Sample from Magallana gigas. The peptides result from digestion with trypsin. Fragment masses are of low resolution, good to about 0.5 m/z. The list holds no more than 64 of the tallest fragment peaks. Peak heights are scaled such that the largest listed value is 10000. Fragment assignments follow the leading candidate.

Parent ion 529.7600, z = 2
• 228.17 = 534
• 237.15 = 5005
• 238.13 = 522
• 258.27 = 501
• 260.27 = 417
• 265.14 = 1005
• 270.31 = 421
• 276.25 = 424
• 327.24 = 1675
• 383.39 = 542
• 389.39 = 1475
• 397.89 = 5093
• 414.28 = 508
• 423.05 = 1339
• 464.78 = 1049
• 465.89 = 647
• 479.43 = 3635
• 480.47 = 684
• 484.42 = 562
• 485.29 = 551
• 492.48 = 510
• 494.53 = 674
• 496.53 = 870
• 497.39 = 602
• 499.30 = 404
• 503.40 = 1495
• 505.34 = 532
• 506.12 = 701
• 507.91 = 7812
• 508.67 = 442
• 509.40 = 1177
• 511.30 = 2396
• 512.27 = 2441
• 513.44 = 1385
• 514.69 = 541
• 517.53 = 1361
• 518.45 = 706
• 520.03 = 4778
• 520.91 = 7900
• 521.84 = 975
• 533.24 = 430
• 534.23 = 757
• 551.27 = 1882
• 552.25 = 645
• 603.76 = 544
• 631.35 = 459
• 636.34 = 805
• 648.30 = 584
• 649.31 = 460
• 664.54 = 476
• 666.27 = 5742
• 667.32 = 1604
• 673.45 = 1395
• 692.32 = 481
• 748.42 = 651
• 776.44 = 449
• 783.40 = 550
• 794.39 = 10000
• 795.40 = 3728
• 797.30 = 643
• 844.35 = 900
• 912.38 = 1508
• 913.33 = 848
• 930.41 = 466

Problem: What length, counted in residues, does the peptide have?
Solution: 8 amino acid residues.

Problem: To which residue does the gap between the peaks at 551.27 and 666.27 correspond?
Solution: The residue matching the gap of 115.00 is aspartate (D), residue mass 115.03.

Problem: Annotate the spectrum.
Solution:
423.05: y3 +FEK
551.27: y4 +Q
666.27: y5 +D
794.39: y6 +K
397.89: y6 2+
479.43: y7 2+ +Y
265.14: b2 +TY
636.34: b5 +KDQ
783.40: b6 +F
912.38: b7 +E
533.24: y4-H2O
534.23: y4-NH3
648.30: y5-H2O
776.44: y6-H2O
237.15: a2
520.91: precursor-H2O 2+
552.25: y4 M+1
667.32: y5 M+1
795.40: y6 M+1
913.33: b7 M+1

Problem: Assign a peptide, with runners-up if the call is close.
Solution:
1. TYKDQFEK (confidence 99%)

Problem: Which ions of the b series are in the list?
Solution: b2, b5, b6 and b7.

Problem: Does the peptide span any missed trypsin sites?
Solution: 1, C-terminal to K3.

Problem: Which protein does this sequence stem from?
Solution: Dihydrolipoyllysine-residue succinyltransferase component of 2-oxoglutarate dehydrogenase complex, mitochondrial (A0A8W8I7C5), residues 306 to 313 (not unique: other genes encoding it, 5).

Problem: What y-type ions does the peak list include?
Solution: y3, y4, y5, y6 and y7.